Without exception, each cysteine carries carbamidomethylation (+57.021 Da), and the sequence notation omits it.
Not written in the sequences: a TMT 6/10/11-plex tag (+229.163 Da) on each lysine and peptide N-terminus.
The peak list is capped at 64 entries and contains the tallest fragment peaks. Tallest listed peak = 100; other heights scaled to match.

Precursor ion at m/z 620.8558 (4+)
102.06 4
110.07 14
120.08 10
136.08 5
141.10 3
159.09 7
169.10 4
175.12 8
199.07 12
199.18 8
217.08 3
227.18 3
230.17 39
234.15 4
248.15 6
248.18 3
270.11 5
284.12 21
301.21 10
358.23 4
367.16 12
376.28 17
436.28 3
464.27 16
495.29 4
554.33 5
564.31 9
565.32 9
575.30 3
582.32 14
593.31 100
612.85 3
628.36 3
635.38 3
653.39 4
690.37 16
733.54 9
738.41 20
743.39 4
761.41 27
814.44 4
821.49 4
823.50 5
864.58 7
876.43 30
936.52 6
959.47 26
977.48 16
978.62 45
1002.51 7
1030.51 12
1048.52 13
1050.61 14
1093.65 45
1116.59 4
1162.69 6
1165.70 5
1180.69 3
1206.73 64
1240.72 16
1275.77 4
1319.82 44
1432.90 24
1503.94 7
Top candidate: AYEPADTALLLDNMKK
Confidence in the match: 99%
Formula: C103[13C]12H189N22[15N]3O32S
Theoretical neutral mass: 2479.3965 Da
Precursor error: -1.0 ppm
Intensity explained: 75%
Cleavages seen: 15 of 15
Protein match: Anterior gradient protein 2 homolog (AGR2, O95994)
Protein positions: 151-166
Organism: Homo sapiens
Peak labels:
102.06 4 Imm-E
110.07 14 ?
120.08 10 ?
136.08 5 Imm-Y
141.10 3 int(PA-CO)
159.09 7 ?
169.10 4 int(PA)
175.12 8 ?
199.07 12 int(DT-H2O)
199.18 8 int(LL-CO)
217.08 3 int(DT)
227.18 3 int(LL)
230.17 39 tag ion
234.15 4 ?
248.15 6 ?
248.18 3 ?
270.11 5 ?
284.12 21 int(PAD)
301.21 10 b1
358.23 4 ?
367.16 12 ?
376.28 17 y1
436.28 3 a2
464.27 16 b2
495.29 4 ?
554.33 5 ?
564.31 9 ?
565.32 9 a3
575.30 3 b3-H2O
582.32 14 ?
593.31 100 b3
612.85 3 ?
628.36 3 ?
635.38 3 ?
653.39 4 ?
690.37 16 b4
733.54 9 y2
738.41 20 ?
743.39 4 b5-H2O
761.41 27 b5
814.44 4 ?
821.49 4 ?
823.50 5 ?
864.58 7 y3
876.43 30 b6
936.52 6 ?
959.47 26 b7-H2O
977.48 16 b7
978.62 45 y4
1002.51 7 ?
1030.51 12 b8-H2O
1048.52 13 b8
1050.61 14 ?
1093.65 45 y5
1116.59 4 ?
1162.69 6 ?
1165.70 5 ?
1180.69 3 ?
1206.73 64 y6
1240.72 16 ?
1275.77 4 ?
1319.82 44 y7
1432.90 24 y8
1503.94 7 y9

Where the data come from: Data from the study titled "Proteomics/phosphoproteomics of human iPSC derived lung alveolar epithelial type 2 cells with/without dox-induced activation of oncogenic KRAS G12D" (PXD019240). Species sampled: Homo sapiens. Conditions of this sample: strain: iPSC line with NKX2-1 GFP and SFTPC tdTomato reporters; material: iPSC-derived alveolar epithelial type 2 cells; genotype: doxycycline-inducible KRAS G12D in AAVS1; extract: whole proteome; tmt mix: doxycycline vs vehicle. For digestion, trypsin was used. The mass spectrometer was Q Exactive HF-X. The software merged each recognised isotope cluster into one peak at charge 1.